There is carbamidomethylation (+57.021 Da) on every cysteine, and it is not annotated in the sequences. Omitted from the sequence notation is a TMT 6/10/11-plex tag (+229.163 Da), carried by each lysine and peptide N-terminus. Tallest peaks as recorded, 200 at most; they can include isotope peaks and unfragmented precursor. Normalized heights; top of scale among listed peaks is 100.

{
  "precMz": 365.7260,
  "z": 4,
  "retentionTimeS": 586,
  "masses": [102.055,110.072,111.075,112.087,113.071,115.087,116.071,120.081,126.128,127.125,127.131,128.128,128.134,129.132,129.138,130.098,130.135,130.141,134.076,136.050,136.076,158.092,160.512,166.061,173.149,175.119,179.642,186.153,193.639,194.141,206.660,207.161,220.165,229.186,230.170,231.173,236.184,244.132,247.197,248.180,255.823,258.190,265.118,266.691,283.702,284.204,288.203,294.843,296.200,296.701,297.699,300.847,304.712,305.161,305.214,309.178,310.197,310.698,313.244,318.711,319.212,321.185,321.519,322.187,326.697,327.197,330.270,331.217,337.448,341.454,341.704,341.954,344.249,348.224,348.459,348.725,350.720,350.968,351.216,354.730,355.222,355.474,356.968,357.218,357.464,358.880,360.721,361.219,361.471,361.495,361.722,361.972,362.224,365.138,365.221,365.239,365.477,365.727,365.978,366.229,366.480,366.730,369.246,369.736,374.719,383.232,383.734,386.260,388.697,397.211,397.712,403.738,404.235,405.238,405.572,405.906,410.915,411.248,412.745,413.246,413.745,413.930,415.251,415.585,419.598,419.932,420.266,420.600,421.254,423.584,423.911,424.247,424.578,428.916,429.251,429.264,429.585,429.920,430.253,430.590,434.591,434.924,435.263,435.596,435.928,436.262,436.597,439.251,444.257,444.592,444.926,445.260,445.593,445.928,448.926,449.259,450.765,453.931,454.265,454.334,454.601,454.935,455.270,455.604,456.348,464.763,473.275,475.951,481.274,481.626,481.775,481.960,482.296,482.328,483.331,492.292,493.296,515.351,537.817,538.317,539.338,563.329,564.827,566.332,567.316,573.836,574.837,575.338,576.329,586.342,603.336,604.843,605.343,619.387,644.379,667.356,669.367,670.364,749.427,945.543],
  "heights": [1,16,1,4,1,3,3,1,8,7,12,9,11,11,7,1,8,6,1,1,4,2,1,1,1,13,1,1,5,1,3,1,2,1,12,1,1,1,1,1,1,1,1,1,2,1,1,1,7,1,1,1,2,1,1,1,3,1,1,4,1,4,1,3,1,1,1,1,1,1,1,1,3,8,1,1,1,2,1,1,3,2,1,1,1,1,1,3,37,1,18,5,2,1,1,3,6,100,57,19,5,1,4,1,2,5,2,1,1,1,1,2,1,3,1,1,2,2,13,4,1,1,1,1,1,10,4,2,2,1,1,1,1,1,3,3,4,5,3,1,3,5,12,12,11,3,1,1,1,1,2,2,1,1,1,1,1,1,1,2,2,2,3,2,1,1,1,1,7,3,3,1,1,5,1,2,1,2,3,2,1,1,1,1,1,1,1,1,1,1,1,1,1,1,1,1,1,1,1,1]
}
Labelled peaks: 175.119 [y1]; 266.691 [y2^2]; 348.224 [y3^2]; 412.745 [y4^2]; 481.274 [y5^2]; 321.185 [y5^3]; 537.817 [y6^2]; 358.880 [y6^3]; 193.639 [b1^2]; 318.711 [b3^2]; 383.232 [b4^2]; 255.823 [b4^3]; 464.763 [b5^2]; 429.264 [b6^3]; 158.092 [y1-NH3]; 515.351 [y2-NH3]; 403.738 [y4-H2O^2]; 482.328 [b2-NH3]; 619.387 [b3-NH3]; 310.197 [b3-NH3^2]; 374.719 [b4-NH3^2]; 361.471 [precursor-NH3^4]; 365.727 [precursor^4]; 102.055 [imm E]; 110.072 [imm H]; 112.087 [imm R-NH3]; 136.076 [imm Y]; 230.170 [tag ion]; 126.128 [reporter ion]; 127.125 [reporter ion]; 127.131 [reporter ion]; 128.128 [reporter ion]; 128.134 [reporter ion]; 129.132 [reporter ion]; 129.138 [reporter ion]; 130.135 [reporter ion]; 130.141 [reporter ion]; 111.075 [imm H 13C]; 194.141 [b1^2 13C]; 231.173 [tag ion 13C]; 310.698 [b3-NH3^2 13C]; 319.212 [b3^2 13C]; 321.519 [y5^3 13C]; 348.725 [y3^2 13C]; 361.722 [precursor-NH3^4 13C]; 361.972 [precursor-NH3^4 13C2]; 362.224 [precursor-NH3^4 13C3]; 365.978 [precursor^4 13C]; 366.229 [precursor^4 13C2]; 366.480 [precursor^4 13C3]; 383.734 [b4^2 13C]; 413.246 [y4^2 13C]; 413.745 [y4^2 13C2]; 481.775 [y5^2 13C]; 483.331 [b2-NH3 13C]; 538.317 [y6^2 13C]
Suggested sequence: RIHEYKR
Assignment confidence: fairly high
Modified residues: only the fixed ones; Calculated monoisotopic mass: 1458.8825 Da; Precursor error: -5.2 ppm; Explained intensity: 67%; Backbone bonds with an ion: 6 of 6; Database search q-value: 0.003; Protein: Glycogen phosphorylase, muscle form (PYGM, P00489); Precursor neutral mass: 1458.875 Da

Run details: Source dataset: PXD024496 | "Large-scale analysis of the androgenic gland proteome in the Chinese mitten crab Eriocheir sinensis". Taxonomy: Eriocheir sinensis. Recorded for this sample: material: androgenic gland. For digestion, trypsin was used. The spectra come from Q Exactive HF, and fragmentation was by HCD.